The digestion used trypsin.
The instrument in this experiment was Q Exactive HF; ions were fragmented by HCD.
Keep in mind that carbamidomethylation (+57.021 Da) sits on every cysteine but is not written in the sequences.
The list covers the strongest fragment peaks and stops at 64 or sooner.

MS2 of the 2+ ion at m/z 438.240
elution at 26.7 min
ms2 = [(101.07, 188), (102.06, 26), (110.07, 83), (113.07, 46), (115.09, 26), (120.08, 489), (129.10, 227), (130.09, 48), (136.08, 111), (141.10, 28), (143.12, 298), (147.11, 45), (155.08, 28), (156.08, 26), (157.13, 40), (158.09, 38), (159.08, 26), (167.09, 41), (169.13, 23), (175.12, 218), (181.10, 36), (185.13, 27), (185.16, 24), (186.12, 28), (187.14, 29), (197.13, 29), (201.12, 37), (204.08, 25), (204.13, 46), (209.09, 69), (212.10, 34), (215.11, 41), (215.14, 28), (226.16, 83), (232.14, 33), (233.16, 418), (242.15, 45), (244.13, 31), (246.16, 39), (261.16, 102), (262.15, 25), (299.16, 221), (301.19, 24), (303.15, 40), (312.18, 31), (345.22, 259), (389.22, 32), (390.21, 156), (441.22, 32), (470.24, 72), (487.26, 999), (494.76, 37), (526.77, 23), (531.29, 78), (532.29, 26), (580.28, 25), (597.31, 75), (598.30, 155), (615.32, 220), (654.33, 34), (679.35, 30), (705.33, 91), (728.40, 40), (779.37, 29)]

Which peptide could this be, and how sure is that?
{"FLQPGSAR": "99%"}

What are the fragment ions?
y1 (175.12), y2 (246.16), y4 (390.21), y5 (487.26), y5^2 (244.13), y6 (615.32), y7 (728.40), b2 (261.16), b3 (389.22), y1-NH3 (158.09), y5-NH3 (470.24), y6-H2O (597.31), y6-NH3 (598.30), y6-H2O^2 (299.16), a2 (233.16), internal-PG (155.08), internal-SA (159.08), internal-LQ (242.15), imm(Q) (101.07), imm(F) (120.08)

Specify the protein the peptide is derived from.
Glutathione S-transferase (A0A9L0SD08), residues 308 to 315; number of other genes with the same peptide: 1.